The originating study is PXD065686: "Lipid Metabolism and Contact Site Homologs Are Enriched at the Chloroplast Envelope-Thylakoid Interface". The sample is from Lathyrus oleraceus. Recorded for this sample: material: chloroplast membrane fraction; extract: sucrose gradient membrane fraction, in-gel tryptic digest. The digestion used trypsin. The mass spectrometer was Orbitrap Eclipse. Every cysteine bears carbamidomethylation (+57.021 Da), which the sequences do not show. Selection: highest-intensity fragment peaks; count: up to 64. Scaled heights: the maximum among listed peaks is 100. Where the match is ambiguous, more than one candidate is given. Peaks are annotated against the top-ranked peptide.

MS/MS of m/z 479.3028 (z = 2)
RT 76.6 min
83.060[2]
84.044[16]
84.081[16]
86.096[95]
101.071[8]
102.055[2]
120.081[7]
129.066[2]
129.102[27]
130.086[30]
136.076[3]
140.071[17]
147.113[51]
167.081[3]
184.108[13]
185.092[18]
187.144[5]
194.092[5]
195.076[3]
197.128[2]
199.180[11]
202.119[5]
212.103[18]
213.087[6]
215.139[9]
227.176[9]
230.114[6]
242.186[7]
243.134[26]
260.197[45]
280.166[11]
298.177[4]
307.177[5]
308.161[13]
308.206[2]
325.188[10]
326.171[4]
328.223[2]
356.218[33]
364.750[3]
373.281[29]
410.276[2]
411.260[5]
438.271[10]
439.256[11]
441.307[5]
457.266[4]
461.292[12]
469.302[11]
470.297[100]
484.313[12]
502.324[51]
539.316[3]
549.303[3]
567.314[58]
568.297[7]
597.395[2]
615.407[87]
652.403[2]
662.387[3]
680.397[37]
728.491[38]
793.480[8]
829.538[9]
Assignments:
470.30  parent-H2O²⁺
86.10  imm. L/I
615.41  y5
567.31  b5-H2O
502.32  y4
147.11  y1
260.20  y2
728.49  y6
680.40  b6-H2O
356.22  internal ILE
130.09  y1-NH3
373.28  y3
129.10  y1-H2O
243.13  internal LE
212.10  b2-H2O
84.08  imm. K-NH3
84.04  imm. E-H2O
484.31  y4-H2O
469.30  internal ILEI
439.26  b4-NH3
199.18  internal IL-CO
325.19  b3-H2O
438.27  b4-H2O
829.54  y7
215.14  internal TI
227.18  internal IL
793.48  b7-H2O
101.07  a1
568.30  b5-NH3
242.19  y2-H2O
230.11  b2
213.09  b2-NH3
187.14  internal TI-CO
202.12  a2
326.17  b3-NH3
457.27  internal TILE
364.75  y6²⁺
197.13  internal TI-H2O
597.40  y5-H2O
102.06  imm. E
328.22  internal TIL
308.21  y5²⁺
Best candidate: QTILEILK
Confidence: 0.99
Precursor error: +0.4 ppm | Explained intensity: 87% | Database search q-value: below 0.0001 | Organism: Pisum sativum | Residues whose order the peaks leave open: none